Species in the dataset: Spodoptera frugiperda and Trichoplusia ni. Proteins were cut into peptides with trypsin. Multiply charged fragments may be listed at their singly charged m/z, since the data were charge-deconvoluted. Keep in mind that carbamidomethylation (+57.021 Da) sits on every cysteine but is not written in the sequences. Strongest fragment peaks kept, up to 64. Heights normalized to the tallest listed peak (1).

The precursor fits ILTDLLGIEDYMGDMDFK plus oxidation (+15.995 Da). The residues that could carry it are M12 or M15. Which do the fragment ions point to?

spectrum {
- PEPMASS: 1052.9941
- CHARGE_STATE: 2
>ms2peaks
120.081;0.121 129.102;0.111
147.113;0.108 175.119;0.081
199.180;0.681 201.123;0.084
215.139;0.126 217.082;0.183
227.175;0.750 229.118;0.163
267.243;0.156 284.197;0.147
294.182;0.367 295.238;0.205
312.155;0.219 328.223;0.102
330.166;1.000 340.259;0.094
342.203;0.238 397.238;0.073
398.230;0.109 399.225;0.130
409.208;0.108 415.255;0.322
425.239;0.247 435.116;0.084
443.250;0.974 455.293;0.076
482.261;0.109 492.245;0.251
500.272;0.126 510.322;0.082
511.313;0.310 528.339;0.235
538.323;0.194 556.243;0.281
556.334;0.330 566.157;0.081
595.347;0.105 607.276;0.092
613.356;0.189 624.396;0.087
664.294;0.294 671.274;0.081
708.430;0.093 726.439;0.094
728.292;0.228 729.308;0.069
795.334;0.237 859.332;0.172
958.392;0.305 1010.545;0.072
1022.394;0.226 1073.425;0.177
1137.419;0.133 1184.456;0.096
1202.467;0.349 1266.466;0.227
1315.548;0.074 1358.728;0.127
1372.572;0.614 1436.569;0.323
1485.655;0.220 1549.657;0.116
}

Site = M15; peptide = ILTDLLGIEDYMGDM[+15.9949]DFK. ion(s): y4 at 556.243, y5 at 671.274 and y6 at 728.292 | fits: M15 | does not fit: M12.

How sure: 99%
Explained peaks:
imm(F)	120.08
y1-H2O	129.10
y1	147.11
a2	199.18
int. DL-CO	201.12
int. LT	215.14
int. TD	217.08
b2	227.18
int. DL	229.12
int. LLG	284.20
y2	294.18
int. LTD-H2O	312.16
b3	328.22
int. LTD	330.17
int. DLL	342.20
int. DLLG	399.23
y3	409.21
a4	415.26
b4-H2O	425.24
int. GDM[+15.9949]D	435.12
b4	443.25
y4-CH4SO	492.25
a5	528.34
b5-H2O	538.32
y4	556.24
b5	556.33
y5-CH4SO	607.28
y6-CH4SO	664.29
y5	671.27
b7-H2O	708.43
b7	726.44
y6	728.29
y7-CH4SO	795.33
y7	859.33
y8-CH4SO	958.39
y8	1022.39
y9-CH4SO	1073.43
y9	1137.42
y10-CH4SO	1202.47
y10	1266.47
y11-CH4SO	1315.55
y12-CH4SO	1372.57
y12	1436.57
y13-CH4SO	1485.66
y13	1549.66